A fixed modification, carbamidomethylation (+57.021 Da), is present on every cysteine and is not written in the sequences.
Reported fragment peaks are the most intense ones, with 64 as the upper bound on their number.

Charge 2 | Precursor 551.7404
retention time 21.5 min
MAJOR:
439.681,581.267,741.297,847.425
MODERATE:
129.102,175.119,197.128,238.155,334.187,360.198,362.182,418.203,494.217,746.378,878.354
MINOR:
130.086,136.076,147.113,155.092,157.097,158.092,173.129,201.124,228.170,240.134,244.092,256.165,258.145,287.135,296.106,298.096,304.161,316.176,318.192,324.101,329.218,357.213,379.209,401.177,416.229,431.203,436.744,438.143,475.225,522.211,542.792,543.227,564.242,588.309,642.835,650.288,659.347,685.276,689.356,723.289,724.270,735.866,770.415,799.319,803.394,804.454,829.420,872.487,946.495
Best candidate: (pyro)-QLHCYNER
Est. probability: 99%
Could also be: -
Theoretical neutral mass: 1101.4662 Da
Mass error: +0.1 ppm
Protein's organism: Homo sapiens
Observed mass: 1101.466 Da
Fragment matches: 136.076 = immonium Y, 158.092 = y1-NH3, 175.119 = y1, 197.128 = a2, 244.092 = int NE, 287.135 = y2-NH3, 296.106 = int CY-CO, 298.096 = int HC, 304.161 = y2, 324.101 = int CY, 334.187 = a3, 362.182 = b3, 401.177 = y3-NH3, 418.203 = y3, 438.143 = int CYN, 439.681 = y6(2+), 494.217 = a4, 522.211 = b4, 543.227 = precursor-NH3(2+), 564.242 = y4-NH3, 581.267 = y4, 685.276 = b5, 723.289 = y5-H2O, 724.270 = y5-NH3, 741.297 = y5, 799.319 = b6, 878.354 = y6

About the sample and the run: Sample source (organism): Homo sapiens. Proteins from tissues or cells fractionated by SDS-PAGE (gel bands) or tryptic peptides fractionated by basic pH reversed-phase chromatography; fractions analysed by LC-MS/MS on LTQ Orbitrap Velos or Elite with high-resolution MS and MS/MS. Recorded for this sample: clinical group: histologically normal; time: fetal; material: testis; extract: basic reversed-phase peptide fractionation; method: basic reversed-phase fractionation, LTQ Orbitrap Elite; fraction: 10. The digestion used trypsin. Ions fragmented via HCD.